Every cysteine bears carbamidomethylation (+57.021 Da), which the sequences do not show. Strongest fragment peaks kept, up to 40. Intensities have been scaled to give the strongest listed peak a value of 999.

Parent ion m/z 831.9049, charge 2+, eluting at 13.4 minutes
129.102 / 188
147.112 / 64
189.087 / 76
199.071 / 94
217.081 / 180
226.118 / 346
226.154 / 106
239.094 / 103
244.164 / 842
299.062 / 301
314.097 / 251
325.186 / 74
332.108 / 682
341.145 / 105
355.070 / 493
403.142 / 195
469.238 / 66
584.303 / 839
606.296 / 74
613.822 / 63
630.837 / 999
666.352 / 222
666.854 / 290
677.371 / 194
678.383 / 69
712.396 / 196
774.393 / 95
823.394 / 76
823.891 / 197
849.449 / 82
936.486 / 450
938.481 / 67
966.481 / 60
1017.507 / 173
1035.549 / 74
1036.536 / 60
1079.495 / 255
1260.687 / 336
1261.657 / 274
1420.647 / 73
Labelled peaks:
129.10 → y1-H2O+
147.11 → y1+
189.09 → a2+
199.07 → b2-H2O+
217.08 → b2+
226.12 → internal PQ
226.15 → y2-H2O+
244.16 → y2+
314.10 → b3-H2O+
325.19 → internal PQV
332.11 → b3+
341.15 → internal PGGE
403.14 → b4+
469.24 → y5-H2O+
584.30 → y6+
630.84 → y12++
666.35 → y13++
666.85 → y13++ 13C
677.37 → internal PQVSHK
712.40 → y7+
774.39 → y15++
823.39 → precursor-NH3++
849.45 → y8+
936.49 → y9+
1035.55 → y10+
1079.50 → b10+
Proposed peptide: DTDAPQVSHKPGGEPK
ID confidence: very strong, 99%
Next best: -
PTMs: none | Share of listed intensity explained: 75% | Taxon: Homo sapiens | Residues whose order the peaks leave open: P5-Q6, P11-E14

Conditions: The specimen is from Homo sapiens. Sample details: run type: fraction series; strain: HCCLM3; material: cells; health: hepatocellular carcinoma; method: Q Exactive, data-dependent LC-MS/MS. Fragmentation by HCD.